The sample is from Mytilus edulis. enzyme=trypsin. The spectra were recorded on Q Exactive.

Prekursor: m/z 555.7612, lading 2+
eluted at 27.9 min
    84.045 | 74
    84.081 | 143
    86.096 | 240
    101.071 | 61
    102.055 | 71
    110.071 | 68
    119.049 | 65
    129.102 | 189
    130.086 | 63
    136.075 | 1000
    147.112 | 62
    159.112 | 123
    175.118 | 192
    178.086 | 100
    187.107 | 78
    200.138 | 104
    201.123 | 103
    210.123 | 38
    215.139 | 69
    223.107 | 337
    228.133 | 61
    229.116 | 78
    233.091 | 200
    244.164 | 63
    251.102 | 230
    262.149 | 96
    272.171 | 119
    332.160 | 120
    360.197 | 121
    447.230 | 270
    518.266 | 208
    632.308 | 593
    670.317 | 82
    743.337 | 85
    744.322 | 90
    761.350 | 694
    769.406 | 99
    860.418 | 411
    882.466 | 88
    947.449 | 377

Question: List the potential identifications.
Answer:
1) YSVENASGQR (confident, 99%)

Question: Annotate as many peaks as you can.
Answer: 84.05 [imm E-H2O], 101.07 [imm Q], 102.06 [imm E], 136.08 [imm Y], 159.11 [internal-SV-CO], 175.12 [y1], 187.11 [internal-SV], 201.12 [internal-VE-CO], 223.11 [a2], 229.12 [internal-VE], 233.09 [b2-H2O], 251.10 [b2], 332.16 [b3-H2O], 360.20 [y3], 447.23 [y4], 518.27 [y5], 632.31 [y6], 743.34 [y7-H2O], 744.32 [y7-NH3], 761.35 [y7], 860.42 [y8], 947.45 [y9]

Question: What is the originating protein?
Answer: Phospholipid scramblase (MEDL_50107, A0A8S3U189), residues 63 to 72.

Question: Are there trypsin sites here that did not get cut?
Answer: The peptide contains none.